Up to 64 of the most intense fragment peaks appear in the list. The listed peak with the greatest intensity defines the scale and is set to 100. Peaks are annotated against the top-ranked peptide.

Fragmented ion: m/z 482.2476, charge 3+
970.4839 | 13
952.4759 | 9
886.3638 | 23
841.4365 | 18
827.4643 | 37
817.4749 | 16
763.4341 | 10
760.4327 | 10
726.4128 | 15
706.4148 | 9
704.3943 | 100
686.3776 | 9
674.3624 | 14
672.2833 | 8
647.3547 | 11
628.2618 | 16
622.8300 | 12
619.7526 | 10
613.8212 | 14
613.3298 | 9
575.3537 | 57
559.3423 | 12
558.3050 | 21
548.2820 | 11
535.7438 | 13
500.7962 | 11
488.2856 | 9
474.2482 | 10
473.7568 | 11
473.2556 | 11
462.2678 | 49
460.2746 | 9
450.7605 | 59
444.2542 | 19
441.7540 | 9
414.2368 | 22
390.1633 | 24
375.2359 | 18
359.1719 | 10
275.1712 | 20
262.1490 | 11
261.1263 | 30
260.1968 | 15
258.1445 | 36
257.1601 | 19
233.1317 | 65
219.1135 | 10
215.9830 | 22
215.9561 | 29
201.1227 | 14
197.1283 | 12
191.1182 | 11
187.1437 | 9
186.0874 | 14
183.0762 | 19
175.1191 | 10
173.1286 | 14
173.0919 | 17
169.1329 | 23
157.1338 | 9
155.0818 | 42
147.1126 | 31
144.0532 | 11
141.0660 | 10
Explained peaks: y1 147.1126 | a2 173.0919 | b2-H2O 183.0762 | y2-H2O 257.1601 | y2-NH3 258.1445 | y2 275.1712 | y7²⁺ 444.2542 | y8²⁺ 500.7962 | y9²⁺ 558.3050 | y10-H2O²⁺ 613.8212 | y10²⁺ 622.8300
Peptide call: EAEDLDRLIDQK
Confidence: very high
Modifications: none
Calculated mass: 1443.7205 Da
Error: +0.3 ppm
Explained intensity: 18%
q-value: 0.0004
Protein's organism: Bos taurus

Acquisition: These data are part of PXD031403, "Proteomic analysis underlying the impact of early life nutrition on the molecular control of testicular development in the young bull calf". The sample was prepared from Bos taurus. Sample details: material: testes parenchyma. For digestion, trypsin was used. These are HCD spectra acquired on Q Exactive.